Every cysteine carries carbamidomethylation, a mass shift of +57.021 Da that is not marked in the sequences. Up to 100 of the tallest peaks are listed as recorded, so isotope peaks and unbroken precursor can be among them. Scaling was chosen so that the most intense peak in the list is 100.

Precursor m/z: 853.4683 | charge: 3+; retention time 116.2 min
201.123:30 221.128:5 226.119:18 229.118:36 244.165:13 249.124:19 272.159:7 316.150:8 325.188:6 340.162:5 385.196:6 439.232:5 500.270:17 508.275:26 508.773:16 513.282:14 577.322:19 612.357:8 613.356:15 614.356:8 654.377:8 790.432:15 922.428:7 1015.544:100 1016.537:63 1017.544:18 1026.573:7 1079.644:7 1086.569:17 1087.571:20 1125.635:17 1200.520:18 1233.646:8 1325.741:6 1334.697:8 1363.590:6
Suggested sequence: VETGIIKPGMVVTFAPQNVTTEVK
Certainty: very likely
Mods: none; Backbone bonds with an ion: 11 of 23; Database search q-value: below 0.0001; Protein match: Elongation factor 1-alpha (eef-1A.1, P53013); Protein positions: 267-290
Matched peaks: y5 (577.322), y7 (790.432), y9 (1015.544), y9^2+ (508.275), y10 (1086.569), y11 (1233.646), y12 (1334.697), b2 (229.118), b5 (500.270), b6 (613.356), b10 (1026.573), b11 (1125.635), b13 (1325.741), b13-18^2+ (654.377), a2 (201.123), TF-28 internal (221.128), PQ internal (226.119), TF internal (249.124), TGI internal (272.159), PQN internal (340.162), PQNV internal (439.232), y9^2+ M+1 (508.773), b6 M+1 (614.356), y10 M+1 (1087.571)

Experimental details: Organism(s): Caenorhabditis elegans. Sample conditions: material: whole animals, neuronal proteins labelled by TurboID; genotype: pan-neuronal pkc-1(A160E) gain of function; pan-neuronal TurboID; time: young adult; extract: streptavidin-enriched proteins, total peptides. Protein digestion was performed with trypsin. Instrument used: Q Exactive HF. Fragmentation used: HCD.